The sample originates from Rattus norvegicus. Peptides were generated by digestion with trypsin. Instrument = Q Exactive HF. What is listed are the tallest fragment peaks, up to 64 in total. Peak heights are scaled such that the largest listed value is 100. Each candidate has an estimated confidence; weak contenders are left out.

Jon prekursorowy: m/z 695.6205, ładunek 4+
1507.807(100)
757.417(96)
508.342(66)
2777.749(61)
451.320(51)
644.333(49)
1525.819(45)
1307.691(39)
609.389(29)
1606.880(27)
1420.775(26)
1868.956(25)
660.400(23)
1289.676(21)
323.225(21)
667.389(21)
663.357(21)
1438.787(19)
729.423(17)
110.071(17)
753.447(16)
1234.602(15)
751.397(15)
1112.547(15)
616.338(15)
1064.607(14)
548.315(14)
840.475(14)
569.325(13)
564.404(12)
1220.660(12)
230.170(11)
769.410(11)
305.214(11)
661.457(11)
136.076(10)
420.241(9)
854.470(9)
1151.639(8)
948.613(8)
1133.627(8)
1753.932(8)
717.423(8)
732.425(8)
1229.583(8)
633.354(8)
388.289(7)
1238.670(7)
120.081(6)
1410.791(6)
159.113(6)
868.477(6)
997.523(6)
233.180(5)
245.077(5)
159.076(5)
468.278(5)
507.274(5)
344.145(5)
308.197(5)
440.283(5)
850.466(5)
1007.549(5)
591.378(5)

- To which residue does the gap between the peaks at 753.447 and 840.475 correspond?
  A gap of 87.028 fits serine (S), residue mass 87.032.

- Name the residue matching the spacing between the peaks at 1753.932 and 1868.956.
  Gap 115.024: aspartate (D), residue mass 115.027.

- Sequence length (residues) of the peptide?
  22 residues.

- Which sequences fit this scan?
  [TMTpro]-DSHLPPLSSSLSVEDASGSTGK[TMTpro]
Estimated confidence: firm

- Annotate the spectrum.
  110.07 Imm-H; 159.08 int AS; 245.08 int ED; 305.21 intact tag; 308.20 int LPP; 344.15 int VED; 420.24 b1; 451.32 y1; 507.27 b2; 508.34 y2; 591.38 y3-H2O; 609.39 y3; 616.34 a3; 644.33 b3; 663.36 b10++; 729.42 a4; 753.45 y5; 757.42 b4; 840.48 y6; 854.47 b5; 1064.61 b7; 1133.63 b8-H2O; 1151.64 b8; 1220.66 b9-H2O; 1238.67 b9; 1307.69 b10-H2O; 1410.79 a11; 1420.78 b11-H2O; 1438.79 b11; 1507.81 b12-H2O; 1525.82 b12; 1606.88 b13-H2O; 1753.93 b14; 1868.96 b15